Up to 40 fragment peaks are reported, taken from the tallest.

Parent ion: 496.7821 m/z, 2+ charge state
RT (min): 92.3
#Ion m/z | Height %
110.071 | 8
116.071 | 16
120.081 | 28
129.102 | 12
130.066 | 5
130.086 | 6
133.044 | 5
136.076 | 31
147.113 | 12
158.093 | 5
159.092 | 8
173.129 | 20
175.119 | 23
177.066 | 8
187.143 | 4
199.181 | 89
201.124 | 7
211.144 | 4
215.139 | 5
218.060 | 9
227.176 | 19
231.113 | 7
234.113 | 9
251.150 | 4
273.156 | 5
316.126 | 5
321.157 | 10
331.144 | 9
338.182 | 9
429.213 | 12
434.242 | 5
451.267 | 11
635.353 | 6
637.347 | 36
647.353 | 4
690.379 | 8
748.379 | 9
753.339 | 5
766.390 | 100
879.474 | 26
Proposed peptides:
1. IIEWLYR (99%)
Modified residues: none; Calculated mass: 991.5491 Da; Mass error: +0.5 ppm; Backbone bonds with an ion: 6 of 6; Protein match: Geranylgeranyl transferase type-1 subunit beta (GGT-I beta subunit, D6RVZ4); Protein positions: 64-70; Protein's organism: Bombyx mori
Peak assignments: 766.390 -> y5, 199.181 -> a2, 637.347 -> y4, 136.076 -> Y immonium, 879.474 -> y6, 175.119 -> y1, 227.176 -> b2, 429.213 -> internal IEW, 451.267 -> y3, 321.157 -> y2-NH3, 338.182 -> y2, 748.379 -> y5-H2O, 159.092 -> W immonium, 434.242 -> y3-NH3, 158.093 -> y1-NH3

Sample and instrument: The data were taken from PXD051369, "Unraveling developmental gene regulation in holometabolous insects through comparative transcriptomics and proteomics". Organism of origin: Bombyx mori. Recorded for this sample: material: whole animal; time: egg, freshly laid (white); stage: egg. Digestion: trypsin. Data were collected with HCD fragmentation on Orbitrap Exploris 480.